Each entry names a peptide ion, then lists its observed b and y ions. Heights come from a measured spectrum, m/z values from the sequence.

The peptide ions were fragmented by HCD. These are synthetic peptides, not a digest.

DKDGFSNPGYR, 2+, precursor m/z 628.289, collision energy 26
175.119	67	y1
244.129	309	b2
338.182	27	y2
359.156	332	b3
395.204	32	y3
416.178	64	b4
492.257	457	y4
563.246	147	b5
570.775	504	y10++
606.299	190	y5
650.278	57	b6
693.331	550	y6
764.321	116	b7
840.400	162	y7
861.374	10	b8
897.421	574	y8
918.395	13	b9
1012.448	999	y9
1081.458	21	b10

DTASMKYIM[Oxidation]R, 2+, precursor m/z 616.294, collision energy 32
175.119	947	y1
217.082	671	b2
288.119	266	b3
375.151	383	b4
472.738	511	y7++
508.257	662	y8++
558.781	646	y9++
598.302	999	y4
726.397	576	y5
857.437	418	y6
944.469	617	y7
1015.506	259	y8

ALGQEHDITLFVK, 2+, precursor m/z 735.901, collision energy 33
147.113	999	y1
185.128	484	b2
242.150	87	b3
246.181	788	y2
370.208	101	b4
376.172	13	b7++
393.250	446	y3
483.238	134	b9++
486.779	200	y8++
499.251	88	b5
506.334	170	y4
539.780	81	b10++
551.301	62	y9++
607.381	212	y5
613.314	44	b11++
615.330	75	y10++
636.310	173	b6
643.841	959	y11++
700.383	276	y12++
720.465	187	y6
751.337	340	b7
835.492	273	y7
864.421	309	b8
965.469	458	b9
972.551	494	y8
1078.553	599	b10
1101.594	289	y9
1225.621	572	b11
1229.652	39	y10
1286.674	234	y11
1324.690	150	b12

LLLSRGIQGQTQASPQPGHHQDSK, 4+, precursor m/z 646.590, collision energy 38
147.113	116	y1
227.175	474	b2
234.145	382	y2
349.172	79	y3
453.215	284	y8++
477.230	93	y4
517.244	60	y9++
565.771	267	y10++
609.286	152	y11++
614.289	291	y5
640.414	70	b6
644.805	71	y12++
751.348	93	y6
753.498	153	b7
808.370	85	y7
881.557	132	b8
905.422	999	y8
938.578	114	b9
1066.637	116	b10
1130.534	312	y10
1217.566	101	y11
1288.603	61	y12

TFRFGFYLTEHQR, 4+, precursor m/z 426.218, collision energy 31
175.119	430	y1
203.116	33	b3++
220.622	175	y3++
249.123	66	b2
303.178	212	y2
335.667	322	y5++
392.209	281	y6++
405.224	61	b3
440.236	405	y3
473.741	152	y7++
485.249	86	y11+++
516.769	33	b8++
534.272	250	y12+++
547.275	28	y8++
569.279	440	y4
609.314	182	b5
670.327	999	y5
756.383	149	b6
783.411	255	y6
946.474	33	y7

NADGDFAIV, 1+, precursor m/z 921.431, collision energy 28
186.087	242	b2
231.170	57	y2
301.114	88	b3
358.136	58	b4
449.276	42	y4
473.163	437	b5
620.231	359	b6
691.268	999	b7
804.352	419	b8

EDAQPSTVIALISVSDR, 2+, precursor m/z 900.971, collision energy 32
175.119	94	y1
245.077	113	b2
316.114	77	b3
377.178	38	y3
444.173	42	b4
476.246	27	y4
563.278	152	y5
676.362	108	y6
679.388	25	y13++
789.446	97	y7
860.484	218	y8
973.568	245	y9
1072.636	115	y10
1173.684	94	y11
1260.716	82	y12
1357.769	999	y13

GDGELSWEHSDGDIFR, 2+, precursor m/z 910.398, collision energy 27
173.056	72	b2
175.119	617	y1
230.077	195	b3
322.187	208	y2
359.120	417	b4
435.271	898	y3
472.204	183	b5
473.723	72	y8++
550.298	49	y4
559.236	216	b6
607.320	770	y5
631.283	62	y10++
674.799	356	y11++
722.347	290	y6
731.341	181	y12++
745.315	135	b7
809.379	736	y7
824.374	213	y14++
874.358	160	b8
946.438	999	y8
1011.417	237	b9
1075.480	603	y9
1098.449	87	b10
1213.476	139	b11
1261.560	258	y10
1348.592	280	y11
1385.524	105	b13

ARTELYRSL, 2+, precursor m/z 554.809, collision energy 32
132.102	121	y1
219.134	332	y2
228.146	191	b2
329.193	71	b3
375.235	94	y3
445.746	647	b7++
458.236	336	b4
489.262	184	b8++
519.291	72	y8++
538.298	333	y4
571.320	423	b5
651.382	594	y5
734.383	407	b6
780.425	255	y6
881.473	999	y7

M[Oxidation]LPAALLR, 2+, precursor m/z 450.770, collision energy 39
175.119	219	y1
261.127	37	b2
288.203	35	y2
320.711	52	y6++
358.180	8	b3
401.287	36	y3
472.324	155	y4
543.361	244	y5
640.414	999	y6
753.498	23	y7

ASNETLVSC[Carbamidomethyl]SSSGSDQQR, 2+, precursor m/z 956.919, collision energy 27
175.119	38	y1
303.178	29	y2
402.162	54	b4
431.236	83	y3
503.210	98	b5
546.263	39	y4
616.294	195	b6
690.317	114	y6
715.362	123	b7
777.349	115	y7
864.381	102	y8
951.413	180	y9
1111.443	215	y10
1198.475	999	y11
1297.544	423	y12
1410.628	134	y13
1511.675	84	y14

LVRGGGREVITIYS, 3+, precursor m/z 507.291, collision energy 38
106.050	345	y1
213.160	44	b2
269.113	228	y2
348.717	48	b7++
369.261	52	b3
413.238	120	b8++
426.282	7	b4
462.772	151	b9++
483.304	7	b5
519.314	193	b10++
540.325	9	b6
569.838	999	b11++
626.380	291	b12++
654.357	18	y12++
707.912	49	b13++
1138.669	13	b11

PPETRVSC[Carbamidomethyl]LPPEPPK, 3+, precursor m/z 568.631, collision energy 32
147.113	146	y1
171.113	17	y3++
195.113	70	b2
244.166	343	y2
324.155	237	b3
332.687	87	y6++
341.218	999	y3
464.221	91	b8++
470.261	11	y4
520.763	375	b9++
562.294	30	y10++
567.314	50	y5
569.290	333	b10++
581.304	10	b5
617.816	53	b11++
664.366	231	y6
680.373	16	b6
682.337	619	b12++
690.869	98	y12++
730.864	44	b13++
755.390	90	y13++
779.390	14	b14++
803.917	718	y14++
927.435	24	b8
1040.519	213	b9
1137.572	10	b10
1363.667	17	b12

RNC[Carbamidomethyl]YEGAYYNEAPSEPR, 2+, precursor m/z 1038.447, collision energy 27
175.119	61	y1
271.151	47	b2
272.172	999	y2
585.299	87	y5
656.336	468	y6
723.288	250	b5
785.379	47	y7
851.346	52	b7
899.422	39	y8
1353.607	234	y12
1420.559	338	b11
1491.596	190	b12
1804.723	514	b15
1805.744	472	y15
1919.786	62	y16